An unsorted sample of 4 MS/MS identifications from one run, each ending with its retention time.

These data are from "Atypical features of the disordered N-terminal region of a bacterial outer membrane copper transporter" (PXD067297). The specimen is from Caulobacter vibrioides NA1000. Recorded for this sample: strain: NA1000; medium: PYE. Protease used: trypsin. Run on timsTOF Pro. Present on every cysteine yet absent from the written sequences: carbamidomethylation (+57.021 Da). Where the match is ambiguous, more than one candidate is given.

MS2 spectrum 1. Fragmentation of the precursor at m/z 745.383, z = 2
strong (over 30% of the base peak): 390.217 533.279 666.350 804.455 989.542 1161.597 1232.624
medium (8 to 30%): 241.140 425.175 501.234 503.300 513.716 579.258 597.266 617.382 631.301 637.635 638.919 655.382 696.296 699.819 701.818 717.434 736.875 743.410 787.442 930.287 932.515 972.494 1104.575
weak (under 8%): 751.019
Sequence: ASVAGDGQSTLINTR (0.99)
Peak assignments: 1232.624 -> y12 | 1161.597 -> y11 | 989.542 -> y9 | 666.350 -> y13(2+) | 804.455 -> y7 | 390.217 -> y3 | 503.300 -> y4 | 501.234 -> b6 | 932.515 -> y8 | 717.434 -> y6 | 736.875 -> prec-NH3(2+) | 972.494 -> y9-NH3 | 787.442 -> y7-NH3 | 1104.575 -> y10
RT (min): 21.9

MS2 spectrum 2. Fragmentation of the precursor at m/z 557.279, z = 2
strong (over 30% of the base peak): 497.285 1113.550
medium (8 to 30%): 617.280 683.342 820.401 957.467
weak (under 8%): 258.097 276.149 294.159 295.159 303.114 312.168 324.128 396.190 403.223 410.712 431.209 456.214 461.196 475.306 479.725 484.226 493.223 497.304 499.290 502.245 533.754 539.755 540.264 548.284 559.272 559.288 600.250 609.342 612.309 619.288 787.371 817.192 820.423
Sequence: GVHHADPAPGR (0.99)
Peak assignments: 1113.550 -> prec | 497.285 -> y5 | 957.467 -> y9 | 617.280 -> b6 | 820.401 -> y8 | 683.342 -> y7 | 431.209 -> b4 | 403.223 -> a4 | 312.168 -> y3-NH3 | 276.149 -> b3-H2O | 294.159 -> b3 | 612.309 -> y6 | 410.712 -> y8(2+) | 548.284 -> prec-H2O(2+) | 502.245 -> b5 | 324.128 -> int. HAD
RT (min): 8.1

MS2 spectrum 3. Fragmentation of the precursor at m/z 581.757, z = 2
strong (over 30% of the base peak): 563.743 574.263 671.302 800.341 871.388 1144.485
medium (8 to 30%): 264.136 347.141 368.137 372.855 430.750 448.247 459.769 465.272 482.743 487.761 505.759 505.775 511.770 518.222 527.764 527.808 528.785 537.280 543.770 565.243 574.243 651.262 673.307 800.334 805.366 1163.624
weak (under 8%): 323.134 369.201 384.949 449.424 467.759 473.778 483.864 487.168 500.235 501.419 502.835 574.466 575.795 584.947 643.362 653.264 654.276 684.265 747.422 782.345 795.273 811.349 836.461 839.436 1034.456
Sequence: QYAEGNMGHR (0.99)
Peak assignments: 800.341 -> y7 | 871.388 -> y8 | 671.302 -> y6 | 264.136 -> a2 | 782.345 -> y7-H2O | 369.201 -> y3 | 1034.456 -> y9 | 654.276 -> y6-NH3 | 500.235 -> y4
RT (min): 9.3

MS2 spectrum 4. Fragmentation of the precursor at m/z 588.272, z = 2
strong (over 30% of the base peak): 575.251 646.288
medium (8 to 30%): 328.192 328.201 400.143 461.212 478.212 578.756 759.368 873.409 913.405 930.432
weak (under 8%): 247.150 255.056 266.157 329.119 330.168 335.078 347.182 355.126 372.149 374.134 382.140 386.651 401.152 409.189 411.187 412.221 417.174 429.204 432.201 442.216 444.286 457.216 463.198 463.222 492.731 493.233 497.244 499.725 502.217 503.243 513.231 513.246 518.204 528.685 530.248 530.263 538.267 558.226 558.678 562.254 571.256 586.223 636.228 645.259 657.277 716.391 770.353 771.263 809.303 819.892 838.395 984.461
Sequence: SSAGNLANDNGR (0.99)
Peak assignments: 646.288 -> y6 | 575.251 -> y5 | 759.368 -> y7 | 930.432 -> y9 | 873.409 -> y8 | 400.143 -> b5-NH3 | 461.212 -> y4 | 913.405 -> y9-NH3 | 558.226 -> y5-NH3 | 530.263 -> b6 | 493.233 -> y10-NH3(2+)+i | 492.731 -> y10-NH3(2+) | 457.216 -> y9-NH3(2+) | 513.231 -> b6-NH3 | 984.461 -> y10-NH3 | 417.174 -> b5
RT (min): 14.4